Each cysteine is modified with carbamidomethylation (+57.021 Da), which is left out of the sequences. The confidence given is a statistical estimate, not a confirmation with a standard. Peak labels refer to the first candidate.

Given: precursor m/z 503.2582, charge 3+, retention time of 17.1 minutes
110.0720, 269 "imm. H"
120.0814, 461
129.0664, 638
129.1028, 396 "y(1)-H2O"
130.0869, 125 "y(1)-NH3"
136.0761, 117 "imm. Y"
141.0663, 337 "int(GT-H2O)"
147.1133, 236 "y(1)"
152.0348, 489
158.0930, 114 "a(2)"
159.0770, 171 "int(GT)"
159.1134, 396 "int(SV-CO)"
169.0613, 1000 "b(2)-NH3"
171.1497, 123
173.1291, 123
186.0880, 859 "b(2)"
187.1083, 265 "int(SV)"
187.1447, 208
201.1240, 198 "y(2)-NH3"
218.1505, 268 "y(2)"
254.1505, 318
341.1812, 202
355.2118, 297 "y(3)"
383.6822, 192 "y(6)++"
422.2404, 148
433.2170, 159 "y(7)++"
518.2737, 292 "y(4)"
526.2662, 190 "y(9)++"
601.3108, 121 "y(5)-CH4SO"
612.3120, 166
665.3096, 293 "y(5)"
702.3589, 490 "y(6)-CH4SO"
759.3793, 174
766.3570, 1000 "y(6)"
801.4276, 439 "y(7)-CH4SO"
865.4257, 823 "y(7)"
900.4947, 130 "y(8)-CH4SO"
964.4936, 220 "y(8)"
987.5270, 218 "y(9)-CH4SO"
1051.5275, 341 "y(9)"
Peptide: GQGTLSVVTM(+15.99)YHAK
Chance of being right: 0.99
Lower-ranked matches: nothing close
PTMs: oxidation on M10
Chemical formula: C65H106N18O21S
Calculated mass: 1506.7501 Da
Cleavages seen: 10 of 13
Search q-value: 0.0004
Observed mass: 1506.753 Da
Residues the ladder does not order: G1-Q2, G3-L5

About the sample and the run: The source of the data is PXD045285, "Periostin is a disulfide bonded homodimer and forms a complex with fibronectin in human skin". Sample: Homo sapiens. Sample conditions: material: pulmonary fibroblasts; fraction: gel band 7; extract: silver-stained gel band, in-gel tryptic digest. Proteins were digested with trypsin. Fragmentation: HCD; instrument: Orbitrap Eclipse.